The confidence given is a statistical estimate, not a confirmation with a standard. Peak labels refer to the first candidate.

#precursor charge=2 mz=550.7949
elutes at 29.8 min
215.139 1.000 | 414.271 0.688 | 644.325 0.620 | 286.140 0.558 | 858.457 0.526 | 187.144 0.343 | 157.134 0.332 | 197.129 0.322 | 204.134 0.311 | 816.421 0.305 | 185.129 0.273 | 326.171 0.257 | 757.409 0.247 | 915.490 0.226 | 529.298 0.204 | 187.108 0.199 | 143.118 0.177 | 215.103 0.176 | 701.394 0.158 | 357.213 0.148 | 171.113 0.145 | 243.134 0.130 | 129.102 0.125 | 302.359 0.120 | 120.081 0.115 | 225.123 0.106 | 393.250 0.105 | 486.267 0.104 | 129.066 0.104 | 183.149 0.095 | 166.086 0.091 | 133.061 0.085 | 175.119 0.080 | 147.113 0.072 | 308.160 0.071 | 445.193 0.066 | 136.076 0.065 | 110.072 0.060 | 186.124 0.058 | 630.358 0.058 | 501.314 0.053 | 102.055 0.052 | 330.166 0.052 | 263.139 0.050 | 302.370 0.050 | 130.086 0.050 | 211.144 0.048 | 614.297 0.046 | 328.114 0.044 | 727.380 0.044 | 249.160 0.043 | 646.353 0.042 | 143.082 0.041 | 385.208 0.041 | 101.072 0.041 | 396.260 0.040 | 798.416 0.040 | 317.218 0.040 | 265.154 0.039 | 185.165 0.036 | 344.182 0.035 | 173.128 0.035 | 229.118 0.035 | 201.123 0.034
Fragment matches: 147.11 = y1 +K, 204.13 = y2 +G, 317.22 = y3 +I, 414.27 = y4 +P, 529.30 = y5 +D, 265.15 = y5(2+), 644.33 = y6 +D, 757.41 = y7 +L, 858.46 = y8 +T, 243.13 = b2 +EI, 344.18 = b3 +T, 129.10 = y1-18, 130.09 = y1-17, 186.12 = y2-18, 187.11 = y2-17, 396.26 = y4-18, 225.12 = b2-18, 326.17 = b3-18, 102.06 = a1, 215.14 = a2, 143.12 = internal-IG-28, 171.11 = internal-IG, 183.15 = internal-PI-28, 201.12 = internal-LD-28, 211.14 = internal-PI, 229.12 = internal-LD, 328.11 = internal-DDP, 330.17 = internal-TLD, 445.19 = internal-TLDD
Likeliest peptide: EITLDDPIGK (99%)
Modified residues: none | Formula: C48H81N11O18 | Theoretical neutral mass: 1099.5761 Da | Intensity explained: 55% | Bond coverage: 8 of 9 | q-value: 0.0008

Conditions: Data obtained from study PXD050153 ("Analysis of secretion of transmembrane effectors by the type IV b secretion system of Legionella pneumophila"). The specimen is from Legionella pneumophila. Digestion: trypsin. The spectra come from Q Exactive, and fragmentation was by HCD.